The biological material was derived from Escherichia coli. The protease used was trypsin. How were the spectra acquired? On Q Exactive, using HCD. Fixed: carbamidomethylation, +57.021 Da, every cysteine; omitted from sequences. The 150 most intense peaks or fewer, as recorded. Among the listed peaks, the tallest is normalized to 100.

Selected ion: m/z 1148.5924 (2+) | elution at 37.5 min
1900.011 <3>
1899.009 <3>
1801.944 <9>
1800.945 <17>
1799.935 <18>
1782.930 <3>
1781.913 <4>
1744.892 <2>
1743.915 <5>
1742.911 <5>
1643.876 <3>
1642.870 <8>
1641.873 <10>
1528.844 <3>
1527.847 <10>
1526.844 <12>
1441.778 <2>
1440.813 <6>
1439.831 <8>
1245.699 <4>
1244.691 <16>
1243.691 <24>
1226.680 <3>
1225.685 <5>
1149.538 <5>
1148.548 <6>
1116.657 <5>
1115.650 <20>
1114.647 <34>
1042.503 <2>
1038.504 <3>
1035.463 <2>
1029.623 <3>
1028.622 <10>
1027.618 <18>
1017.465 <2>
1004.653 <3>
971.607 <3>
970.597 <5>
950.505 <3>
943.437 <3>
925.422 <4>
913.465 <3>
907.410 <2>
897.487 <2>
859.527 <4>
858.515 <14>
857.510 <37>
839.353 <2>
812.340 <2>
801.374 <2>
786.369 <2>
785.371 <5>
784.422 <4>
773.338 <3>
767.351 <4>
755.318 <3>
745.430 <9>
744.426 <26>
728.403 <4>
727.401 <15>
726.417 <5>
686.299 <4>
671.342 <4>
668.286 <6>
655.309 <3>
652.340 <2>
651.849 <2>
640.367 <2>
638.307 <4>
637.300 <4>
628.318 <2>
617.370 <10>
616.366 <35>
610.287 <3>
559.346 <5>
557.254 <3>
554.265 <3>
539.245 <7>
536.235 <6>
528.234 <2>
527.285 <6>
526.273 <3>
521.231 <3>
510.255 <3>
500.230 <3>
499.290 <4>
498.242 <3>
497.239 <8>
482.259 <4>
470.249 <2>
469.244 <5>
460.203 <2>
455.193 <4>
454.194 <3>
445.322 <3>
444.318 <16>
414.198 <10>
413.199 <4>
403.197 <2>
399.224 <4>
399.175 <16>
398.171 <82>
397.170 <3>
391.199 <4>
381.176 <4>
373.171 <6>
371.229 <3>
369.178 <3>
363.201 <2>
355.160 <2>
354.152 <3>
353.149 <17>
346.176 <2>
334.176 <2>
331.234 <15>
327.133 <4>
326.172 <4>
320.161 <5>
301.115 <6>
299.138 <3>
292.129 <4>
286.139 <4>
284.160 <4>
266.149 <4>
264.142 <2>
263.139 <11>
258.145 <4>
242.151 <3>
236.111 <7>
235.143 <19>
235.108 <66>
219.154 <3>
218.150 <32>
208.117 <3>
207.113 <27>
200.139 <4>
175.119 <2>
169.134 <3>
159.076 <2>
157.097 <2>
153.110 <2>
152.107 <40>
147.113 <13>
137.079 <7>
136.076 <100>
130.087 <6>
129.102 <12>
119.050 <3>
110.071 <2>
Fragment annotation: 129.10 y1-H2O; 130.09 y1-NH3; 136.08 imm Y; 137.08 imm Y 13C; 147.11 y1; 157.10 internal-VG; 159.08 internal-GT; 200.14 y2-H2O; 207.11 a2; 208.12 a2 13C; 218.15 y2; 219.15 y2 13C; 235.11 b2; 235.14 internal-YV-CO; 236.11 b2 13C; 242.15 internal-IQ; 258.15 internal-VGT; 263.14 internal-YV; 264.14 internal-YV 13C; 266.15 internal-SK(cr)-H2O; 284.16 internal-SK(cr); 286.14 internal-GDL; 299.14 internal-YY-CO; 301.12 internal-QGD; 320.16 internal-YVG; 326.17 internal-K(cr)E; 327.13 internal-YY; 331.23 y3; 371.23 internal-SGII; 373.17 internal-VGTD; 398.17 b3; 399.18 b3 13C; 399.22 internal-GDLI; 414.20 internal-IQGD; 444.32 y4; 445.32 y4 13C; 469.24 a4; 470.25 a4 13C; 497.24 b4; 498.24 b4 13C; 528.23 internal-DSK(cr)E; 554.27 b5; 559.35 y5; 616.37 y6; 617.37 y6 13C; 637.30 b6-H2O; 655.31 b6; 726.42 y7-H2O; 727.40 y7-NH3; 728.40 y7-NH3 13C; 744.43 y7; 745.43 y7 13C; 839.35 b8-H2O; 857.51 y8; 858.52 y8 13C; 970.60 y9; 971.61 y9 13C; 1027.62 y10; 1028.62 y10 13C; 1029.62 y10 13C2; 1114.65 y11; 1115.65 y11 13C; 1116.66 y11 13C2; 1225.69 y12-H2O; 1226.68 y12-H2O 13C; 1243.69 y12; 1244.69 y12 13C; 1245.70 y12 13C2; 1526.84 y14; 1527.85 y14 13C; 1528.84 y14 13C2; 1641.87 y15; 1642.87 y15 13C; 1643.88 y15 13C2; 1742.91 y16; 1743.92 y16 13C; 1799.94 y17; 1800.95 y17 13C; 1801.94 y17 13C2; 1899.01 y18; 1900.01 y18 13C
Peptide call: AYYVGTDSK(cr)ESGIIQGDLIAK, probability 99%
Modified residues: crotonylation on K9; Calculated monoisotopic mass: 2295.1634 Da; Residues the ladder does not order: A1-Y2, S8-K9